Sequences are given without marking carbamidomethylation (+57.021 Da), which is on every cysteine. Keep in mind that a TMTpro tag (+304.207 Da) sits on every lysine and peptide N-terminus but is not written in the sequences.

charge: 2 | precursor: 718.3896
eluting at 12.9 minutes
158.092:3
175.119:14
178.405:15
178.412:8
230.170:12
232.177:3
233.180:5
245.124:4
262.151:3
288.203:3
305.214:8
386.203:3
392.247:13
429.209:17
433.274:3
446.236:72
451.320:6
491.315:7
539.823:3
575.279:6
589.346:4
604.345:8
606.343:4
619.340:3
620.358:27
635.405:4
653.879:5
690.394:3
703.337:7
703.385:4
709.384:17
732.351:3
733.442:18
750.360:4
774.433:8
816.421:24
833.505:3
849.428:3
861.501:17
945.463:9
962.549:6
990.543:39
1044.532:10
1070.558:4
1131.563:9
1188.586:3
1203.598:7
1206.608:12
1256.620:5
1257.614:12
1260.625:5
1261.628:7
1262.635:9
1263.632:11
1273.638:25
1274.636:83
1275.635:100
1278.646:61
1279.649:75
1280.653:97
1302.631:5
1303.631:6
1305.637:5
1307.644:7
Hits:
1. SVEIQEPSSR - almost certain, 99%
Modifications: only the fixed ones
Molecular formula: C54[13C]7H103N15[15N]2O22
Precursor error: +0.5 ppm
Bond coverage: 8 of 9
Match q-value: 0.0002
Measured neutral mass: 1434.765 Da
Residues whose order the peaks leave open: P7-S8
Peak identities: [(158.09, "y1-17"), (175.12, "y1"), (245.12, "y2-17"), (262.15, "y2"), (305.21, "intact tag"), (392.25, "b1"), (429.21, "y4-17"), (446.24, "y4"), (491.32, "b2"), (575.28, "y5"), (620.36, "b3"), (703.34, "y6"), (709.38, "precursor-18^2+"), (733.44, "b4"), (816.42, "y7"), (833.51, "a5"), (861.50, "b5"), (945.46, "y8"), (962.55, "a6"), (990.54, "b6"), (1044.53, "y9")]

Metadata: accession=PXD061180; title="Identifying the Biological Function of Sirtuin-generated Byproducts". Species of origin: Homo sapiens. Sample conditions: strain: HCT116; material: cell lysate; extract: soluble fraction after 48-58 °C heat gradient; multiplexed treatments: water control, O-acetyl-ADP-ribose, ADP-ribose, nicotinamide, NAD, AMP (1 mM each). Peptides were generated by digestion with trypsin. Note that the data were acquired on Orbitrap Fusion Lumos with HCD fragmentation.